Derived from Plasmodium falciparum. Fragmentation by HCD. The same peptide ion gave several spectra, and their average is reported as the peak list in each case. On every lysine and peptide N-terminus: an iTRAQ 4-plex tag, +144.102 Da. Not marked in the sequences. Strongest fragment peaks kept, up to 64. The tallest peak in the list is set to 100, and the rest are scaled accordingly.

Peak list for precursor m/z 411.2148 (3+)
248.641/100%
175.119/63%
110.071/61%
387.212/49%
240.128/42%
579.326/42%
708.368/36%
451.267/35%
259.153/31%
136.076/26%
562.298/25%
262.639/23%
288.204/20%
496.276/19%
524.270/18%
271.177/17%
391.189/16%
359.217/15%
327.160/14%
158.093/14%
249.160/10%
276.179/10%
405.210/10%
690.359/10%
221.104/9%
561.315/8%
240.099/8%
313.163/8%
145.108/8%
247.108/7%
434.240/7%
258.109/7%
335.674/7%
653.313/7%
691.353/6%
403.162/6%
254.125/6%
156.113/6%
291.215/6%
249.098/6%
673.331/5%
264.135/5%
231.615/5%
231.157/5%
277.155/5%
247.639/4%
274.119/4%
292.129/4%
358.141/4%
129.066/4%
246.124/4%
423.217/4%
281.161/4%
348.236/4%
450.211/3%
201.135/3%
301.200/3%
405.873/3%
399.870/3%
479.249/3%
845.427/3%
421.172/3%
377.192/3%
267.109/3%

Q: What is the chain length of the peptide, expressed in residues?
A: 8 amino acid residues.

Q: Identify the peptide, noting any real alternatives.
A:
1. NQHEQYLR 99%

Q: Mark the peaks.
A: 175.119: y_1, 288.204: y_2, 451.267: y_3, 579.326: y_4, 708.368: y_5, 845.427: y_6, 423.217: y_6 2+, 259.153: b_1, 387.212: b_2, 524.270: b_3, 262.639: b_3 2+, 653.313: b_4, 327.160: b_4 2+, 391.189: b_5 2+, 158.093: y_1-NH3, 271.177: y_2-NH3, 434.240: y_3-NH3, 561.315: y_4-H2O, 562.298: y_4-NH3, 690.359: y_5-H2O, 254.125: b_3-NH3 2+, 231.157: a_1, 359.217: a_2, 496.276: a_3, 405.210: prec-H2O 3+, 240.099: int EQ-H2O, 249.098: int HE-H2O, 249.160: int YL-CO, 258.109: int EQ, 264.135: int QY-CO, 267.109: int HE, 277.155: int YL, 292.129: int QY, 403.162: int EQY-H2O, 421.172: int EQY, 110.071: immonium H, 136.076: immonium Y, 145.108: intact tag, 691.353: y_5-H2O M+1

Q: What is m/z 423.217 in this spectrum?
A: The ion y_6 2+ gives the peak at m/z 423.217; it corresponds to the last 6 residues (HEQYLR), charge 2+.